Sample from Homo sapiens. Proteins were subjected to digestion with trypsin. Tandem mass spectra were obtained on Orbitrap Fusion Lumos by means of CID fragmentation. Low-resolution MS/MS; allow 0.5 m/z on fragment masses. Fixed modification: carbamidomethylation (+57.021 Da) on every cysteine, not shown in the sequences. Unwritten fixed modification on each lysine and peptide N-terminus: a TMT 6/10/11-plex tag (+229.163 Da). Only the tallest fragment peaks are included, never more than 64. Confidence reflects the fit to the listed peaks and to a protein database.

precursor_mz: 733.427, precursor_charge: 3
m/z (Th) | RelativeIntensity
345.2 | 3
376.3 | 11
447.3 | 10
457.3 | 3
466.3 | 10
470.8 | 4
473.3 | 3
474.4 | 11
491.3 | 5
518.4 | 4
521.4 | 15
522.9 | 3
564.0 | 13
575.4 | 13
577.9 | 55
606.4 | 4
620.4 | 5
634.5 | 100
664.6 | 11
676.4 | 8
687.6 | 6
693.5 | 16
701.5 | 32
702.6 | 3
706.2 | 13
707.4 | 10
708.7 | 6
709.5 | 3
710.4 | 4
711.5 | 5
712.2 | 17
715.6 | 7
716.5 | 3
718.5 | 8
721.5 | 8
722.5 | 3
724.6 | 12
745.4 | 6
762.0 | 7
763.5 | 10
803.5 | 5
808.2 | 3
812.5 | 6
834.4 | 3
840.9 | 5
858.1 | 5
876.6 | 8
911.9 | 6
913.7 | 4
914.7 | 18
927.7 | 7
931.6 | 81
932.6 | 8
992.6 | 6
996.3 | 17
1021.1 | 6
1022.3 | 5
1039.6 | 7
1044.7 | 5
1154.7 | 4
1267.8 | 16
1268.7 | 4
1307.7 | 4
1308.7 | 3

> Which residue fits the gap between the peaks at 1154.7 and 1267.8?
Peak-to-peak difference 113.1; matches leucine or isoleucine (L/I), residue mass 113.1.

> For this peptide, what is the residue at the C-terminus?
Lysine [K].

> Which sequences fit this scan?
DGRGALQNIIPASTGAAK
Confidence: confident

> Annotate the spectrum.
345.2: b1; 376.3: y1; 447.3: y2; 466.3: y8 2+; 518.4: y3; 521.4: b8 2+; 522.9: y9 2+; 575.4: y4; 577.9: b9 2+; 634.5: b10 2+; 676.4: y5; 718.5: b12 2+; 745.4: y6-H2O; 762.0: b13 2+; 763.5: y6; 840.9: b15 2+; 876.6: b16 2+; 931.6: y8; 932.6: y8 iso1; 1044.7: y9; 1154.7: b9; 1267.8: b10; 1268.7: b10 iso1

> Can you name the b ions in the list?
b1, b8, b9, b10, b12, b13, b15 and b16.

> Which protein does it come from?
Glyceraldehyde-3-phosphate dehydrogenase (GAPDH, P04406), residues 198 to 215.